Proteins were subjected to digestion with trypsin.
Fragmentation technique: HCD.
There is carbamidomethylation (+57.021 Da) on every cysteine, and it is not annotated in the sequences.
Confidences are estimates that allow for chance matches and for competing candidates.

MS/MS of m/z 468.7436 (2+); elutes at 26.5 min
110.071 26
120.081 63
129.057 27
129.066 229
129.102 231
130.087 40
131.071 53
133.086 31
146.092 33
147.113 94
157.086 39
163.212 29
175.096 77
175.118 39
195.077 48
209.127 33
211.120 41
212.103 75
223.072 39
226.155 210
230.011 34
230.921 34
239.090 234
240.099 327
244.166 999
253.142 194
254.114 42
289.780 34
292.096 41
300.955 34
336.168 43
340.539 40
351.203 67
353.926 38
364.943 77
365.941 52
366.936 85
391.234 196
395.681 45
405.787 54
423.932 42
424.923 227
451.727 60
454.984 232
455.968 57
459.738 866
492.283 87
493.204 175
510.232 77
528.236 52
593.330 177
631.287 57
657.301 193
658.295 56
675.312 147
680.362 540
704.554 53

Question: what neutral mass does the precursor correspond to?
The calculation (m/z − 1.00728) × 2 returns 935.473 Da.

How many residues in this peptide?
Residue count: 8.

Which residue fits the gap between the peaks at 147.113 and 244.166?
The gap amounts to 97.053; the matching residue is proline (P) at residue mass 97.053.

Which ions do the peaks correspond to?
mz,ion
120.081,F immonium
129.102,y1-H2O
130.087,y1-NH3
147.113,y1
226.155,y2-H2O
240.099,b2-NH3
244.166,y2
391.234,y3
459.738,precursor-H2O^2+
492.283,y4
593.330,y5
675.312,b6-H2O
680.362,y6

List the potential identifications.
QQSTTFPK
Estimated probability: 99%
Alternative assignments: none

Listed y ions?
y1, y2, y3, y4, y5 and y6.

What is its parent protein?
Zinc finger protein 644 (ZNF644, Q9H582), residues 646 to 653.